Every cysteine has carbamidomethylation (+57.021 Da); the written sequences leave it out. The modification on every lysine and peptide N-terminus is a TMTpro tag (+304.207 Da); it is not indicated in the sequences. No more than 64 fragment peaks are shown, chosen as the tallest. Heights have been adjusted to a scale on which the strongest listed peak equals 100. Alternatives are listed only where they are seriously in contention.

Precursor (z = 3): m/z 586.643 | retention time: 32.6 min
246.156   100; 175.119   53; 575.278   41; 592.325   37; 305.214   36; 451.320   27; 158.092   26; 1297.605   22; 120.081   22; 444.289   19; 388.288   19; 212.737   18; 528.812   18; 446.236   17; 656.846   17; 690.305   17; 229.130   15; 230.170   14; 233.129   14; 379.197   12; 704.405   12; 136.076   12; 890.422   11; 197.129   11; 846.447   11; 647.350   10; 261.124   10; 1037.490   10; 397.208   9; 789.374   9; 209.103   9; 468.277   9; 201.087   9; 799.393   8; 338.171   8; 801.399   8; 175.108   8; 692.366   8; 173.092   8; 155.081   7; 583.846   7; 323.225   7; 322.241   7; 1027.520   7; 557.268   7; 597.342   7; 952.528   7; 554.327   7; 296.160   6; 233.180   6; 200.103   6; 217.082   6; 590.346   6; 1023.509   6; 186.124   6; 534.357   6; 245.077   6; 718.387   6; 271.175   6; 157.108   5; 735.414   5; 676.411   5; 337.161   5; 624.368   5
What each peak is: {"175.119": "y1 +R", "246.156": "y2 +A", "446.236": "y4 +AE", "575.278": "y5 +E", "690.305": "y6 +D", "789.374": "y7 +V", "890.422": "y8 +T", "1037.490": "y9 +F", "1297.605": "y11 +PY", "592.325": "b7++", "656.846": "b8++ +E", "692.366": "b9++ +A", "157.108": "y1-H2O", "158.092": "y1-NH3", "229.130": "y2-NH3", "557.268": "y5-H2O", "271.175": "b2-NH3++", "704.405": "b3-NH3", "952.528": "b5-NH3", "173.092": "internal-EA-CO", "201.087": "internal-EA", "217.082": "internal-DE-CO", "233.129": "internal-PY-CO", "245.077": "internal-DE", "261.124": "internal-PY", "120.081": "F immonium", "136.076": "Y immonium", "305.214": "whole tag"}
Possible peptides:
* RPYFTVDEAEAR (0.99)
Mods: only the fixed ones; Formula: C72[13C]7H121N19[15N]2O24; Theoretical neutral mass: 1756.9069 Da; Explained intensity: 62%; Backbone bonds with an ion: 10 of 11; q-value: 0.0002; Neutral mass: 1756.907 Da; Order not fixed by the main ion series: P2-Y3

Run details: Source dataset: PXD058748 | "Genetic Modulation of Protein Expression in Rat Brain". organism=Rattus norvegicus. Sample details: material: whole brain. Proteolysis was carried out with trypsin. Spectra were acquired by HCD fragmentation; the instrument was Orbitrap Fusion.